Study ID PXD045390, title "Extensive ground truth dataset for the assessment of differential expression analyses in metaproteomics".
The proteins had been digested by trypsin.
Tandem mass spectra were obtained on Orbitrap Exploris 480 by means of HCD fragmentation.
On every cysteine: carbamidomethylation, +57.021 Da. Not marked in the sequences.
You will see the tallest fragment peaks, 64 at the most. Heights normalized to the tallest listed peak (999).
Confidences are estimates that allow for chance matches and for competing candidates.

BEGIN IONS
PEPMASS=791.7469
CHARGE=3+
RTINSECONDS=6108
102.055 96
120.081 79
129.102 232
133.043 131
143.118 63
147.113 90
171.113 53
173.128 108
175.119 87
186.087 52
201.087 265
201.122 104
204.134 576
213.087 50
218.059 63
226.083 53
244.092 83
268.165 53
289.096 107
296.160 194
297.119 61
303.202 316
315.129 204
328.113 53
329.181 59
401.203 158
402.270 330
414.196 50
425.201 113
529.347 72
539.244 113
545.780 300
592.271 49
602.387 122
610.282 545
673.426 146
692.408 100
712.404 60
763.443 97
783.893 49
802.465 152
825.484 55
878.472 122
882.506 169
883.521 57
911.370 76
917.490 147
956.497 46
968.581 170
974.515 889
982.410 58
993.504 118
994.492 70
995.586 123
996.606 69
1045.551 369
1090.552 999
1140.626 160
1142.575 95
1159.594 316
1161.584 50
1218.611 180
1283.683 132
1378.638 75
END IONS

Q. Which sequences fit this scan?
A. LKEANGVLGICGAPDDAYQILR
P(correct): 99%

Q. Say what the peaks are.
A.
102.055 imm. E
133.043 imm. C(cam)
175.119 y1+
289.096 int CGA
297.119 int EAN-H2O
315.129 int EAN
328.113 int PDD
329.181 int KEA
529.347 y4+
545.780 y9++
692.408 y5+
712.404 b7+
763.443 y6+
825.484 b8+
878.472 y7+
882.506 b9+
993.504 y8+
995.586 b10+
1090.552 y9+
1161.584 y10+
1218.611 y11+
1283.683 b13+
1378.638 y12+